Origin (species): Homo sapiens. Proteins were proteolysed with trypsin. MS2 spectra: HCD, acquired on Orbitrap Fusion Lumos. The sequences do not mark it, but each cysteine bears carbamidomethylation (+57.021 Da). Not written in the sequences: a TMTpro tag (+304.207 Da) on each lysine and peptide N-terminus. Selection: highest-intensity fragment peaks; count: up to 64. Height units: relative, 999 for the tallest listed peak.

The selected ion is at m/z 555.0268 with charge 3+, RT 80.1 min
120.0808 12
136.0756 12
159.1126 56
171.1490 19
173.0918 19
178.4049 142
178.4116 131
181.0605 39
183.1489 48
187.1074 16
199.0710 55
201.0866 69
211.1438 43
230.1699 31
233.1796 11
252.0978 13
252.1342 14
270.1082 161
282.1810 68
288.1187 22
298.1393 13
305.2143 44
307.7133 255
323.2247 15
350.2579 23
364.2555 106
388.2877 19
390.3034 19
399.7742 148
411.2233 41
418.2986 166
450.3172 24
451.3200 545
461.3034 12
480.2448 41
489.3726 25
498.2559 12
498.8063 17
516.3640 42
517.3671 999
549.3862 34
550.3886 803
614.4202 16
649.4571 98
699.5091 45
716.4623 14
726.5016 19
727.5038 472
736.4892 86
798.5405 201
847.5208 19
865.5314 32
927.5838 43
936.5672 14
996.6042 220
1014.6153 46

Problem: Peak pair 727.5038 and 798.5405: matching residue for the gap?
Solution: Observed 71.0367, residue mass 71.0371, matched to alanine (A).

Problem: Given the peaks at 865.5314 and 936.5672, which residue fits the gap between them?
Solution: Peak-to-peak difference 71.0358; matches alanine (A), residue mass 71.0371.

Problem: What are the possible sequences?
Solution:
  LVPLAESVVK (99%)

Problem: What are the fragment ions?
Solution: b2 (517.3671) | y2 (550.3886) | y1 (451.3200) | b4 (727.5038) | b7-H2O (996.6042) | b5 (798.5405) | b1 (418.2986) | int(AES-H2O) (270.1082) | y3 (649.4571) | y4 (736.4892) | int(AE) (201.0866) | int(PLA) (282.1810) | int(SV-CO) (159.1126) | int(PL-CO) (183.1489) | b7 (1014.6153) | a4 (699.5091) | whole tag (305.2143) | int(PL) (211.1438) | b6 (927.5838) | int(PLAE) (411.2233) | y5 (865.5314) | a2 (489.3726) | int(AES) (288.1187) | y5-H2O (847.5208) | a1 (390.3034) | int(AE-CO) (173.0918) | b3 (614.4202) | int(SV) (187.1074) | y6 (936.5672) | int(PLAES) (498.2559)

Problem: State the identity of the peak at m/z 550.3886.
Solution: The ion at m/z 550.3886 is y2, corresponding to the last 2 residues (VK), charge 1+.

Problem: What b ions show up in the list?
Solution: b1, b2, b3, b4, b5, b6 and b7.

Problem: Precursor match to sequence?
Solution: Calculated m/z 555.0265 implies an error of +0.5 ppm.

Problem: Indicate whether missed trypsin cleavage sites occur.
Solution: It has none.